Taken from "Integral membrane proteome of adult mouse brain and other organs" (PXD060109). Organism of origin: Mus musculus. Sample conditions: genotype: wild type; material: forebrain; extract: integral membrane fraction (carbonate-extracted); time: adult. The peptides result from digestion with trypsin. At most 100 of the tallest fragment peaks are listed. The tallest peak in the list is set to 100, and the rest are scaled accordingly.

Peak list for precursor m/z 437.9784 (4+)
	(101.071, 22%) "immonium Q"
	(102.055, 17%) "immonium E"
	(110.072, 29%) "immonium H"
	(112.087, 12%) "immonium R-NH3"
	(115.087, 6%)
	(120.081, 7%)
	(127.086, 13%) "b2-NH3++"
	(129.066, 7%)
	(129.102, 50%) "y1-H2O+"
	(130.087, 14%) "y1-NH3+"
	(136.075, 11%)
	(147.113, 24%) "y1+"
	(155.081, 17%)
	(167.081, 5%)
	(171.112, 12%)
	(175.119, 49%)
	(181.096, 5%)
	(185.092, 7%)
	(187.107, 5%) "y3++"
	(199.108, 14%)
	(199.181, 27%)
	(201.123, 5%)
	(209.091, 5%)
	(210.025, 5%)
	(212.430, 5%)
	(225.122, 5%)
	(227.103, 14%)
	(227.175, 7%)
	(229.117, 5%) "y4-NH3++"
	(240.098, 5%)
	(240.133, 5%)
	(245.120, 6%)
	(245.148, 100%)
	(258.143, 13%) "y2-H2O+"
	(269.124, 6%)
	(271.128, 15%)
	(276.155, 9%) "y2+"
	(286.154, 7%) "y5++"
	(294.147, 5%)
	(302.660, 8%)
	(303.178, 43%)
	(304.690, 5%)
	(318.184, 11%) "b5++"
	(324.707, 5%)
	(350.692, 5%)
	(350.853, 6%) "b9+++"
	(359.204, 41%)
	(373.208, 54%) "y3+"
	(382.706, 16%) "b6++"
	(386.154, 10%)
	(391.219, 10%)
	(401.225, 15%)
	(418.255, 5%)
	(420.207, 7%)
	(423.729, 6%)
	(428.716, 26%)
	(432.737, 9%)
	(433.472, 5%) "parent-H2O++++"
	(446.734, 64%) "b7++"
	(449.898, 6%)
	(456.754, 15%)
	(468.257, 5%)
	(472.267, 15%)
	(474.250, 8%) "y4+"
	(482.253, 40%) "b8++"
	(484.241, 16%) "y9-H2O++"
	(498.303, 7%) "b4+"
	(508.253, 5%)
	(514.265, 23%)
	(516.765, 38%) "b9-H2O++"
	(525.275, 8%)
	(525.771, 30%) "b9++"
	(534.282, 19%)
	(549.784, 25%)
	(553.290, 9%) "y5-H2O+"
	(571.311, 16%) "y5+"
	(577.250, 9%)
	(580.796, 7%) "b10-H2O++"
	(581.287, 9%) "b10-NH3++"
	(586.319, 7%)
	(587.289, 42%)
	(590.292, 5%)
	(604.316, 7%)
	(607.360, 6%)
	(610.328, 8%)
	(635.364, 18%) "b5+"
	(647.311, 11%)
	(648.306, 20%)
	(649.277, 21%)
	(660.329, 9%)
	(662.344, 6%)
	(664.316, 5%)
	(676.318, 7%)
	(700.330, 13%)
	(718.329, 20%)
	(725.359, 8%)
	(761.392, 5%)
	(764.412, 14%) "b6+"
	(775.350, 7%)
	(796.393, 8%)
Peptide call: LRVEHEQASQPTPEK
Reliability: very high, 99%
Modified residues: none
Formula: C74H121N23O26
Calculated monoisotopic mass: 1747.8853 Da
Explained intensity: 40%
Bond coverage: 11 of 14
Protein's organism: Mus musculus
Neutral mass: 1747.884 Da
Order not shown by the fragments: L1-E4